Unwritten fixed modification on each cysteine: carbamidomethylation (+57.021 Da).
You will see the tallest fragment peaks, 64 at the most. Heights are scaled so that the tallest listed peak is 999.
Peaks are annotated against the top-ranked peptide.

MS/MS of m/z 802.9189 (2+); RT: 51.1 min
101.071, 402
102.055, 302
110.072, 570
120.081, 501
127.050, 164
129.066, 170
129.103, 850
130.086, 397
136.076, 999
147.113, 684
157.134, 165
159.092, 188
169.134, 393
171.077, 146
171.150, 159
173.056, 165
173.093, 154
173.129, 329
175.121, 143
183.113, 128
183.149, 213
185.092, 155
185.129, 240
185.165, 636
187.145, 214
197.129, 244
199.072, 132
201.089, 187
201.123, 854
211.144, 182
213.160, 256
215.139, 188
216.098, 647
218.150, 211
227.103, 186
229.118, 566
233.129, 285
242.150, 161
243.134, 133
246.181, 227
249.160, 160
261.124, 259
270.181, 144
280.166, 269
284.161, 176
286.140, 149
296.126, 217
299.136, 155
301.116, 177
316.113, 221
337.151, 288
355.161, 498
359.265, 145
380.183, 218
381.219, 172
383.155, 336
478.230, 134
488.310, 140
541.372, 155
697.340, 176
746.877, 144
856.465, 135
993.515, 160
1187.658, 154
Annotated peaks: 147.113: y1 +K, 246.181: y2 +V, 359.265: y3 +L, 488.310: y4 +E, 1187.658: y10, 216.098: b2 +TN, 129.103: y1-H2O, 130.086: y1-NH3, 199.072: b2-NH3, 299.136: b3-H2O, 101.071: imm. Q, 102.055: imm. E
Peptide matches:
#1 TNTTTDEQLLELVK, 90%
Modifications: none | Intensity explained: 24% | Bonds covered: 6 of 13 | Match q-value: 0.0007 | Protein match: Enoyl-[acyl-carrier-protein] reductase, mitochondrial (ETR1, P38071) | Peptide ends: one end was not made by the enzyme

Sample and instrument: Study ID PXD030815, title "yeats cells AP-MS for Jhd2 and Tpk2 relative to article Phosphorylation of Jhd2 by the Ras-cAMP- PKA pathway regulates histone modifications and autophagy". The origin of the sample is Saccharomyces cerevisiae. Yeast grown in YPD to OD600 1.0; bead-beater lysis; anti-FLAG or IgG bead pull-down of tagged bait; on-bead reduction, alkylation, trypsin digestion; C18 desalting; nanoLC (PepMap C18, 70 min gradient) on Q Exactive HF, DDA; Proteome Discoverer search with phosphosites. Recorded for this sample: material: affinity-purified protein complexes from cell lysate; medium: YPD rich medium; time: grown to OD600 1.0; extract: anti-FLAG or IgG bead affinity purification, on-bead trypsin digest. Digested with trypsin. Fragment spectra were generated by HCD and measured on Q Exactive HF.